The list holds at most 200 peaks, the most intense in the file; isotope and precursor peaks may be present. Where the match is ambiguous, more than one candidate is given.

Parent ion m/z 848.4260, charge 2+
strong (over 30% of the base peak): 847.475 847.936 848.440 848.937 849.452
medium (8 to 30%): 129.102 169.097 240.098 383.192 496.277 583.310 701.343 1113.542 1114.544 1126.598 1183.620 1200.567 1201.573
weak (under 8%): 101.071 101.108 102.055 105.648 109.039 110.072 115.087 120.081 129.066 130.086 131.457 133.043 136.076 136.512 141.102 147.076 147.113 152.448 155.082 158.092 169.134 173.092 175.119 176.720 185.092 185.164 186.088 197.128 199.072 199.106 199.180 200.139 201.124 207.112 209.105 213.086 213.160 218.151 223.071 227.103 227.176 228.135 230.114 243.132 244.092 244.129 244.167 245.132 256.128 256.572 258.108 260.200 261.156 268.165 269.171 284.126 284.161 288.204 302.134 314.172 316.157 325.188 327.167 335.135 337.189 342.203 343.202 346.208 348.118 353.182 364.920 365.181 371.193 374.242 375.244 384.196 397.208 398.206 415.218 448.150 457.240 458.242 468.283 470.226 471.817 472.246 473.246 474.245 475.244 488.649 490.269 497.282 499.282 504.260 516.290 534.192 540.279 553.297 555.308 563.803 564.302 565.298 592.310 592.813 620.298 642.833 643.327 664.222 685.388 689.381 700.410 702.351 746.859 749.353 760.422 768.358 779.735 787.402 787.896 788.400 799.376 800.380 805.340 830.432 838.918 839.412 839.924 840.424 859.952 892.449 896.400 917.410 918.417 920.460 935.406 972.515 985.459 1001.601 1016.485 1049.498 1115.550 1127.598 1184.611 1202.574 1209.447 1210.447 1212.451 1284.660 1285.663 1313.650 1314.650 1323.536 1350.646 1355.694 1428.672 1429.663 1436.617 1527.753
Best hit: PAVDLSPVSEPEEQAK (0.99)
Modifications: none
Formula: C73H118N18O28
Monoisotopic mass: 1694.8363 Da
Error: +0.7 ppm
Share of listed intensity explained: 36%
Bond coverage: 11 of 15
Protein: Eukaryotic translation initiation factor 4 gamma 1 (EIF4G1, Q04637)
Location: 411-426
Organism: Homo sapiens
Order not fixed by the main ion series: P1-A2, S9-E10, P11-E13
Explained peaks:
Q immonium	101.071
K immonium	101.108
E immonium	102.055
y1-18	129.102
y1-17	130.086
a2	141.102
y1	147.113
b2	169.097
internal PV-28	169.134
internal SP	185.092
internal PV	197.128
internal EP-28	199.106
y2-18	200.139
y2-17	201.124
y2	218.151
internal EP	227.103
internal EQ-28	230.114
internal EQ-18	240.098
internal EQ	258.108
b3	268.165
b3 M+1	269.171
internal SPV	284.161
y3	346.208
b4-18	365.181
internal SPVS	371.193
b4	383.192
b4 M+1	384.196
internal VDLS	415.218
y4-18	457.240
a5	468.283
b5	496.277
b5 M+1	497.282
b6-18	565.298
b6	583.310
y6	701.343
y6 M+1	702.351
precursor-18^2	839.412
precursor-17^2	839.924
precursor-17^2 M+1	840.424
y8	917.410
y8 M+1	918.417
y9	1016.485
y10	1113.542
y10 M+1	1114.544
y10 M+2	1115.550
y11	1200.567
y11 M+1	1201.573
y11 M+2	1202.574
y12	1313.650
y12 M+1	1314.650
b13	1350.646
y13	1428.672
y14	1527.753

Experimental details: Species sampled: Homo sapiens. Conditions of this sample: material: cell line; strain: DOV13. Fragmentation used: HCD.